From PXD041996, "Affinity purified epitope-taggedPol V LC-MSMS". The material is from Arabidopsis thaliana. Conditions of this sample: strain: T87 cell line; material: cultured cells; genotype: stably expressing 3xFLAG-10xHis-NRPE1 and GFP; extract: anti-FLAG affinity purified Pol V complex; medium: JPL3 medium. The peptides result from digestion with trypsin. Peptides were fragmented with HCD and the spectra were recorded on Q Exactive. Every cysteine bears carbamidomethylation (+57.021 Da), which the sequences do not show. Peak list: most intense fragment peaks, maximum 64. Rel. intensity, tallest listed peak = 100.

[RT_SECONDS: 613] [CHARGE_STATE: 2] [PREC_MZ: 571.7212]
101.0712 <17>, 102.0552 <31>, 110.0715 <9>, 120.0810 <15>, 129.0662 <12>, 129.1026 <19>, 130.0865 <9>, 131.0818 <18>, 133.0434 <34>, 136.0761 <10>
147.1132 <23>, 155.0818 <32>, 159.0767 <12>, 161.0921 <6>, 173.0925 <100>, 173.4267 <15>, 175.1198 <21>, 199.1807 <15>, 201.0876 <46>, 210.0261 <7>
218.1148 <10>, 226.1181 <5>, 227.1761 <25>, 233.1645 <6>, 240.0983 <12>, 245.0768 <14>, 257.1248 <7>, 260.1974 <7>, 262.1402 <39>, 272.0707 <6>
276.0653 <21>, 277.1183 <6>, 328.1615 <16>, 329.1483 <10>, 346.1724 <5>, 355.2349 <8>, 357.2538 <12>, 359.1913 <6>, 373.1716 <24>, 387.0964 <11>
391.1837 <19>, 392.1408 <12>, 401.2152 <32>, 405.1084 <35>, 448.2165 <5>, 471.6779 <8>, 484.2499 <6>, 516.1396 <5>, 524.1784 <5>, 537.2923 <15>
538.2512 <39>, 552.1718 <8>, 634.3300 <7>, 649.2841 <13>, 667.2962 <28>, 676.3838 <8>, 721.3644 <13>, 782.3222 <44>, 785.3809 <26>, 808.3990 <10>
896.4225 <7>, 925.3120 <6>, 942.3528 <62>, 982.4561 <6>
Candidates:
* AECDEFEDK (0.99)
Explained intensity: 57%; Bond coverage: 7 of 8; Source protein: Heat shock 70 kDa protein 3 (HSP70-3, O65719); Organism: Arabidopsis thaliana; Observed mass: 1141.428 Da; Peptide ends: one end was not made by the enzyme
Fragment matches: y(1) (147.1132), y(2) (262.1402), y(3) (391.1837), y(4) (538.2512), y(5) (667.2962), y(6) (782.3222), y(7) (942.3528), y(7)++ (471.6779), b(2) (201.0876), y(1)-H2O (129.1026), y(1)-NH3 (130.0865), y(3)-H2O (373.1716), y(5)-H2O (649.2841), a(2) (173.0925), int(DE) (245.0768), int(CD) (276.0653), int(EF) (277.1183), int(ECD-H2O) (387.0964), int(ECD) (405.1084), E immonium (102.0552), F immonium (120.0810), C(cam) immonium (133.0434)